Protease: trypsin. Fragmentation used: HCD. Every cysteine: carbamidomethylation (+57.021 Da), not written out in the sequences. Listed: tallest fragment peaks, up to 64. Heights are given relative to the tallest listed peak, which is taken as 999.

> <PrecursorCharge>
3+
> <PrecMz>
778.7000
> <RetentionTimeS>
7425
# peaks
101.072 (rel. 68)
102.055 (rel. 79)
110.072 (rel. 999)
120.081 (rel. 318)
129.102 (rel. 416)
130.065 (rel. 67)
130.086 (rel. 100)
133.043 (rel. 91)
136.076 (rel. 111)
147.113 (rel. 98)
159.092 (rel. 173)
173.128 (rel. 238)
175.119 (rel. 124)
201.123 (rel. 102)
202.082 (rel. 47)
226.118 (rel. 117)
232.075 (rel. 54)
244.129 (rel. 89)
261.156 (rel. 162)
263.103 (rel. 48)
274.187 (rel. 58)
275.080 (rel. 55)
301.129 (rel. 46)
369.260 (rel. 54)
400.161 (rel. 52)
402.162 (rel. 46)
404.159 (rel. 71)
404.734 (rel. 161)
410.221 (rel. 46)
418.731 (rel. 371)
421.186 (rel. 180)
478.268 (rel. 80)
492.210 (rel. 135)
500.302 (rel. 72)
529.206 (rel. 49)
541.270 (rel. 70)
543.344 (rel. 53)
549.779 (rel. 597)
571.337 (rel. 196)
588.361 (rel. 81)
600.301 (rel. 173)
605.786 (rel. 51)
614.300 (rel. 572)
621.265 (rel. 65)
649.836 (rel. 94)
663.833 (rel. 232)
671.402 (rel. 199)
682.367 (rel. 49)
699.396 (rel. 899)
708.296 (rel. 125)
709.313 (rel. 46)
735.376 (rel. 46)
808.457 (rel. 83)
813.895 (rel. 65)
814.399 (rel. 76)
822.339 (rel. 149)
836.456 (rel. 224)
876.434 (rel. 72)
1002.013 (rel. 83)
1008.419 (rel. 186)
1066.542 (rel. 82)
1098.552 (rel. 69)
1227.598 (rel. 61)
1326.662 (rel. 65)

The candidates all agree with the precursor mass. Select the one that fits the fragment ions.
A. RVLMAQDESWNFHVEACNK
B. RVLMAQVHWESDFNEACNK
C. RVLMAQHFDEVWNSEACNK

Select C (RVLMAQHFDEVWNSEACNK).

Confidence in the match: high, 99%
Peak annotations: imm Q 101.072 | imm E 102.055 | imm H 110.072 | y1-18 129.102 | y1-17 130.086 | imm C(cam) 133.043 | y1 147.113 | imm W 159.092 | int(NS) 202.082 | int(AC) 232.075 | y2-17 244.129 | y2 261.156 | int(FD) 263.103 | int(CN) 275.080 | int(WN) 301.129 | b3 369.260 | int(HFD) 400.161 | int(NSEA) 402.162 | y3-17 404.159 | b7-17^2+ 410.221 | b7^2+ 418.731 | y3 421.186 | b4 500.302 | int(HFDE) 529.206 | b9-17^2+ 541.270 | a5 543.344 | b9^2+ 549.779 | b5 571.337 | b10-17^2+ 605.786 | b10^2+ 614.300 | y5 621.265 | b11^2+ 663.833 | a6 671.402 | b6-17 682.367 | b6 699.396 | y6 708.296 | a7 808.457 | b13^2+ 813.895 | b13^2+ M+1 814.399 | y7 822.339 | b7 836.456 | y8 1008.419 | b9 1098.552 | b10 1227.598 | b11 1326.662